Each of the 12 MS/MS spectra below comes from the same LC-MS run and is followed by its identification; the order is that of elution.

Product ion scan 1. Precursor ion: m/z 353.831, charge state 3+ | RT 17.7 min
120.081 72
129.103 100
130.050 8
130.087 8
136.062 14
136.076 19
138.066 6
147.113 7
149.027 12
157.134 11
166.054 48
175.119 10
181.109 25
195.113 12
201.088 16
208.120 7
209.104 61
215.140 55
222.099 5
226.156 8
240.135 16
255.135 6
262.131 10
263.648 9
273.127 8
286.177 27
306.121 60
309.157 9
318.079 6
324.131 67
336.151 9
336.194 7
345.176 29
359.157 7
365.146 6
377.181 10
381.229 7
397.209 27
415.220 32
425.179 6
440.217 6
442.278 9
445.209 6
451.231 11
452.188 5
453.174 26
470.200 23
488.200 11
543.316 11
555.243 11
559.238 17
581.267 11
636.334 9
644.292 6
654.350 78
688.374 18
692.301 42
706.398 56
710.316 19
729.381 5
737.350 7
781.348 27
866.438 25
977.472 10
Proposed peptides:
1. HADEKEALM(+15.99) (0.99)
Matched peaks:
166.054  y1
209.104  b2
324.131  b3
453.174  b4
581.267  b5
710.316  b6
781.348  b7
215.140  y2-CH4SO
286.177  y3-CH4SO
415.220  y4-CH4SO
543.316  y5-CH4SO
306.121  b3-H2O
692.301  b6-H2O
181.109  a2
425.179  a4

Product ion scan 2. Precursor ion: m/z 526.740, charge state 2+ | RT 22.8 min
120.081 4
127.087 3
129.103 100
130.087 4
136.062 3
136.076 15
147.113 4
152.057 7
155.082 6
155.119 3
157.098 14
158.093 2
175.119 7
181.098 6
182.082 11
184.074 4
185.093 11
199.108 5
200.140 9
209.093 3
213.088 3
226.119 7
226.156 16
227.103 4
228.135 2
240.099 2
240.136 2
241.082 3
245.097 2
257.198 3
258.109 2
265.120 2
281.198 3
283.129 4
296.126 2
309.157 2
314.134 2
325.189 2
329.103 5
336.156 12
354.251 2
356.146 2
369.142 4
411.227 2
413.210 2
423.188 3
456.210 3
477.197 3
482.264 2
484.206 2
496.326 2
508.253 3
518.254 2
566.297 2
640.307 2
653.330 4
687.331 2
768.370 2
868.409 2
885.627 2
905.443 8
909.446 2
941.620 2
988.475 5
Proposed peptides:
1. M(+15.99)PQEKSPGY (0.90)
Matched peaks:
182.082  y1
336.156  y3
423.188  y4
905.443  y8
245.097  b2
181.098  b2-CH4SO
309.157  b3-CH4SO
566.297  b5-CH4SO
653.330  b6-CH4SO
136.076  imm. Y
Likely co-fragmented peptide: SPEEQAKTY (2+), giving b2 185.093, y2 283.129, b3 314.134, y3 411.227, y4 482.264, y7 868.409

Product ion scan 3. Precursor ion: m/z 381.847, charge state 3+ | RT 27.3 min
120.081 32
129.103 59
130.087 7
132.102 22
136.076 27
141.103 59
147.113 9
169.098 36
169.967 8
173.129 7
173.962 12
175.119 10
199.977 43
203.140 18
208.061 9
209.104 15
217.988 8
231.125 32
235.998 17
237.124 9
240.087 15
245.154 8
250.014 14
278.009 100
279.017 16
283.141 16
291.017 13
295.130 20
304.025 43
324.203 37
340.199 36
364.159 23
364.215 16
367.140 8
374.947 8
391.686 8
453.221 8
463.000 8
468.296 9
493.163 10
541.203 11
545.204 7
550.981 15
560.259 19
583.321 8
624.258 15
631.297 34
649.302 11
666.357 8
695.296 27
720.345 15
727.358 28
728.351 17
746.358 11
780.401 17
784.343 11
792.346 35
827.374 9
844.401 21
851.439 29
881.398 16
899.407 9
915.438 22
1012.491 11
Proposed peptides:
1. MPANM(+15.99)DKHAL (0.90)
Matched peaks:
132.102  y1
203.140  y2
340.199  y3
468.296  y4
583.321  y5
844.401  y7
915.438  y8
1012.491  y9
666.357  y6-CH4SO
780.401  y7-CH4SO
827.374  y7-NH3
851.439  y8-CH4SO

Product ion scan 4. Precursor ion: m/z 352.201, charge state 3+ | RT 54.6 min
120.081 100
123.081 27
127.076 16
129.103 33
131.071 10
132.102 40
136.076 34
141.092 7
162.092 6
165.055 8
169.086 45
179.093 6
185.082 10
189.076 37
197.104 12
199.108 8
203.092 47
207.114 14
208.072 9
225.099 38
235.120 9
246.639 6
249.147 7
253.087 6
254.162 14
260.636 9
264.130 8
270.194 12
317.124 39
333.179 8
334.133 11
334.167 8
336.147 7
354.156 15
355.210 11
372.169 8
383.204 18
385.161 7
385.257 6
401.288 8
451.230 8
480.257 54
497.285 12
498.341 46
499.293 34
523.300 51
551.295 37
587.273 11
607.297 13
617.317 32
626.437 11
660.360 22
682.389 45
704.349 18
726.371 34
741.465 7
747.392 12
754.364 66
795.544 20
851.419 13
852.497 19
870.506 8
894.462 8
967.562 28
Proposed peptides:
1. SPEDKPIRL (0.90)
Matched peaks:
132.102  y1
401.288  y3
498.341  y4
626.437  y5
741.465  y6
870.506  y7
967.562  y8
270.194  y2-H2O
852.497  y7-H2O

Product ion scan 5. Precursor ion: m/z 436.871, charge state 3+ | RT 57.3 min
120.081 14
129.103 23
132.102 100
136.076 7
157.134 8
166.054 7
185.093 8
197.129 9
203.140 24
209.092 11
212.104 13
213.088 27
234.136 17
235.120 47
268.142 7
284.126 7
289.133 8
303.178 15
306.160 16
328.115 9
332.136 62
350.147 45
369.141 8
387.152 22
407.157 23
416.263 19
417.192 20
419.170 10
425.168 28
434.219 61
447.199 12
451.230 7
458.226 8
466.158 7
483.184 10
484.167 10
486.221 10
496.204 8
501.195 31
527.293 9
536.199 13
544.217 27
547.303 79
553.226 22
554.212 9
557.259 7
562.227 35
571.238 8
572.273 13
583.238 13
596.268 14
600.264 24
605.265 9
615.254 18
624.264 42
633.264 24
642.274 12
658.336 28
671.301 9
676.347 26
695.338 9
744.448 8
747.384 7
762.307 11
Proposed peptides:
1. HPDPDAELQRM (0.99)
Matched peaks:
306.160  y2
434.219  y3
547.303  y4
676.347  y5
747.384  y6
235.120  b2
350.147  b3
447.199  b4
562.227  b5
633.264  b6
762.307  b7
289.133  y2-NH3
417.192  y3-NH3
658.336  y5-H2O
332.136  b3-H2O
544.217  b5-H2O
615.254  b6-H2O
605.265  a6
185.093  internal-PD-CO
213.088  internal-PD
284.126  internal-PDA
328.115  internal-DPD
425.168  internal-PDPD
496.204  internal-PDPDA
527.293  internal-ELQR

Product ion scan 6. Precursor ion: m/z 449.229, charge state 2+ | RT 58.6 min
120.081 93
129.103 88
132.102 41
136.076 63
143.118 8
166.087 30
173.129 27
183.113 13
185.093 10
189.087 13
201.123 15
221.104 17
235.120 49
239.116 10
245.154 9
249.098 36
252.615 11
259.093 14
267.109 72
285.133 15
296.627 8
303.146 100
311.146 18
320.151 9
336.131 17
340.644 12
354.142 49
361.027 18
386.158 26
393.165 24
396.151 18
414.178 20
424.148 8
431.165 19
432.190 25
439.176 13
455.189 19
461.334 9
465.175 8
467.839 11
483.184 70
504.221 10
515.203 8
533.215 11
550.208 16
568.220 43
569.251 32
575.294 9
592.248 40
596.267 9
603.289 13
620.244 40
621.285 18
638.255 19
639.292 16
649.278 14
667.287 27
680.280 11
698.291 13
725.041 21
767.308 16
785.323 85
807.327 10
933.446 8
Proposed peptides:
1. HPGM(+15.99)EVVL (0.90)
Matched peaks:
132.102  y1
235.120  b2
439.176  b4
568.220  b5
667.287  b6
504.221  b5-CH4SO
550.208  b5-H2O
603.289  b6-CH4SO
649.278  b6-H2O
639.292  a6

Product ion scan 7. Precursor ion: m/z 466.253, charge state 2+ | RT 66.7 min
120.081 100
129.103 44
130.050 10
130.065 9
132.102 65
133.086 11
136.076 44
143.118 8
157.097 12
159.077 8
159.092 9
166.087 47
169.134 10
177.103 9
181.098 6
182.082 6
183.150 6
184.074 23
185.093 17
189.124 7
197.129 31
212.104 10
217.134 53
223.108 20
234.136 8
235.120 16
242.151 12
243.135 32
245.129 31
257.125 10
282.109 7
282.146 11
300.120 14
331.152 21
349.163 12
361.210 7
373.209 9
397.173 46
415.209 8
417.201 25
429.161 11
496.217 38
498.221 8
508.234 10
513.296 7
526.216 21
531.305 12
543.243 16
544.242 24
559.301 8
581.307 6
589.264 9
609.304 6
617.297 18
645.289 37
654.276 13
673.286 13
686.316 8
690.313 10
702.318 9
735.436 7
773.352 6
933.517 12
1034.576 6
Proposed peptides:
1. HPNPIPSGL (0.90)
Matched peaks:
132.102  y1
189.124  y2
373.209  y4
235.120  b2
349.163  b3
559.301  b5
331.152  b3-H2O
531.305  a5

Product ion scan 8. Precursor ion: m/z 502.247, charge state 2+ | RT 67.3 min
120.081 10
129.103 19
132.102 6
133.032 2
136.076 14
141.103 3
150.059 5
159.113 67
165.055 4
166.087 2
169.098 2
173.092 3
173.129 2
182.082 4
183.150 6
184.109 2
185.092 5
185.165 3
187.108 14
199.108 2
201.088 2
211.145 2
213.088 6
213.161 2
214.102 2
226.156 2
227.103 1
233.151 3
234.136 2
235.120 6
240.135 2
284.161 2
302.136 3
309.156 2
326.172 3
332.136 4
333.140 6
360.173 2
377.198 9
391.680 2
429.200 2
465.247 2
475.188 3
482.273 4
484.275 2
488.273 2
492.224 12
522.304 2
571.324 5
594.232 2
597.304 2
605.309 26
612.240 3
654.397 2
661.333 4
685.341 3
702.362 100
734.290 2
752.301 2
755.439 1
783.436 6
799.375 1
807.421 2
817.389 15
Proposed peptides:
1. SVDPLDRAM (0.99)
Matched peaks:
150.059  y1
377.198  y3
492.224  y4
605.309  y5
702.362  y6
817.389  y7
187.108  b2
302.136  b3
360.173  y3-NH3
685.341  y6-NH3
799.375  y7-H2O
169.098  b2-H2O
159.113  a2
183.150  internal-PL-CO
185.092  internal-DP-CO
211.145  internal-PL
213.088  internal-DP
326.172  internal-DPL
482.273  internal-PLDR

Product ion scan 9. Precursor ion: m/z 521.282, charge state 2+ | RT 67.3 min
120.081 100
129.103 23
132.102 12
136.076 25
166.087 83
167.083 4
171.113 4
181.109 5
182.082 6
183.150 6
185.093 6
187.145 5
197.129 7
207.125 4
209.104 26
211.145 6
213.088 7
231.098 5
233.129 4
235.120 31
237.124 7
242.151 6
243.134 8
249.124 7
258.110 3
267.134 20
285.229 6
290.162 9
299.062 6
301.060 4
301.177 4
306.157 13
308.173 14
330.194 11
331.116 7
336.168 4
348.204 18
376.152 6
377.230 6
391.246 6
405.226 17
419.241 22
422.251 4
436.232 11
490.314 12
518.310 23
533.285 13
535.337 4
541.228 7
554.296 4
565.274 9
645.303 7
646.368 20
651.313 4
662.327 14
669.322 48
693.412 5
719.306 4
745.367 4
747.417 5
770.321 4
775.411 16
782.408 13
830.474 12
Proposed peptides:
1. KPAADADLQL (0.90)
Matched peaks:
132.102  y1
554.296  b6
669.322  b7
782.408  b8
242.151  y2-H2O
243.134  y2-NH3
233.129  b5-H2O++
651.313  b7-H2O

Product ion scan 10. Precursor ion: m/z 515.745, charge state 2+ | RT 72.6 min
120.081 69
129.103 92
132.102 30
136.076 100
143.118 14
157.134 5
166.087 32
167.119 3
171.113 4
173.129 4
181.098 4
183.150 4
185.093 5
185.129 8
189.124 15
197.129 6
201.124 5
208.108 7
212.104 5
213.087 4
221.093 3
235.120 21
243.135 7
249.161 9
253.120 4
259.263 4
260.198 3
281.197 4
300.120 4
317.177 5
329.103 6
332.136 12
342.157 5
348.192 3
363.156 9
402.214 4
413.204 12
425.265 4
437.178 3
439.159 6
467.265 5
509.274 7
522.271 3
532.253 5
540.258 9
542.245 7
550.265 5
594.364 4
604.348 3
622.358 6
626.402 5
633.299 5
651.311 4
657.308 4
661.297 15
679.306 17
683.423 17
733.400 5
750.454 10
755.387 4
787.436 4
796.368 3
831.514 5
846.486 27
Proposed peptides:
1. HPDSIEYGL (0.99)
Matched peaks:
132.102  y1
189.124  y2
796.368  y7
235.120  b2
437.178  b4
550.265  b5
679.306  b6
171.113  y2-H2O
332.136  b3-H2O
532.253  b5-H2O
661.297  b6-H2O
522.271  a5
651.311  a6
300.120  internal-PDS
413.204  internal-PDSI
542.245  internal-PDSIE
136.076  imm. Y

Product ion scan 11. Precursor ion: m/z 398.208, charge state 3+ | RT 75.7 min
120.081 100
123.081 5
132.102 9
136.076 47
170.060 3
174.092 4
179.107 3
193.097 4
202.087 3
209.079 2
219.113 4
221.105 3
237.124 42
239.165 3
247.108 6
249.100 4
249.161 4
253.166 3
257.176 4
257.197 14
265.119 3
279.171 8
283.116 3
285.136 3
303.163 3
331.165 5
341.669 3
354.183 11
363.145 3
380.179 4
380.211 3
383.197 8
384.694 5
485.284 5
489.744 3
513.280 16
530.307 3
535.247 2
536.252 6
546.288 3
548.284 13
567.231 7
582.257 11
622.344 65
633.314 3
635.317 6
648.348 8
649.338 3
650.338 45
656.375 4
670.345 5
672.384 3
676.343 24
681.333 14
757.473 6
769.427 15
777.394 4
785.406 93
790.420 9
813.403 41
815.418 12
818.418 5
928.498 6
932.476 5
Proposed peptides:
1. TYLRDQHFL (0.99)
Matched peaks:
132.102  y1
279.171  y2
815.418  y6
928.498  y7
546.288  y8++
265.119  b2
649.338  b5
777.394  b6
247.108  b2-H2O
237.124  a2
513.280  internal-LRDQ
548.284  internal-YLRD
120.081  imm. F
136.076  imm. Y

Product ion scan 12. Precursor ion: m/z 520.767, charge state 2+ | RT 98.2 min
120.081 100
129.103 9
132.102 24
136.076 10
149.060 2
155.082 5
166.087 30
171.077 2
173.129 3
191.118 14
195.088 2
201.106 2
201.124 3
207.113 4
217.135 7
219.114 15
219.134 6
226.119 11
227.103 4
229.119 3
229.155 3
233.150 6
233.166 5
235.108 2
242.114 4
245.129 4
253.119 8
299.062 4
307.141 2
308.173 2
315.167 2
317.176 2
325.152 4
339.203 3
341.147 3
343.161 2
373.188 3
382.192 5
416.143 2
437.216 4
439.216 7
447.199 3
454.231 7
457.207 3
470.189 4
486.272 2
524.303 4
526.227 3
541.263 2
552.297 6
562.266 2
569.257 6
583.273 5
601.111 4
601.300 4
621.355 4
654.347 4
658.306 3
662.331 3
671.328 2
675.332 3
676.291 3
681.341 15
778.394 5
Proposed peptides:
1. MIHGIEPML (0.99)
Matched peaks:
132.102  y1
245.129  b2
382.192  b3
439.216  b4
552.297  b5
681.341  b6
778.394  b7
217.135  a2
524.303  a5

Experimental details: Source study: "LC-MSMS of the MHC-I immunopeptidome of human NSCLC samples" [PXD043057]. Sampled organism(s): Homo sapiens. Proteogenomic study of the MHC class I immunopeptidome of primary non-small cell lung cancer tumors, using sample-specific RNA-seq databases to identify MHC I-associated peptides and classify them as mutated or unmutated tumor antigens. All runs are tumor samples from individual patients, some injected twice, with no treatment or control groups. Frozen tumor tissue homogenized in CHAPS lysis buffer; MHC I complexes immunoprecipitated with W6/32 antibody beads, acid-eluted, peptides desalted on C18 stage tips; label-free nanoLC-MS/MS (C18, positive mode) on Q Exactive HF or Orbitrap Exploris 480. The sample: material: lung tumor tissue; clinical group: non-small cell lung carcinoma; extract: MHC class I immunoprecipitation (W6/32), eluted peptides. Enzyme: none (no digestion step).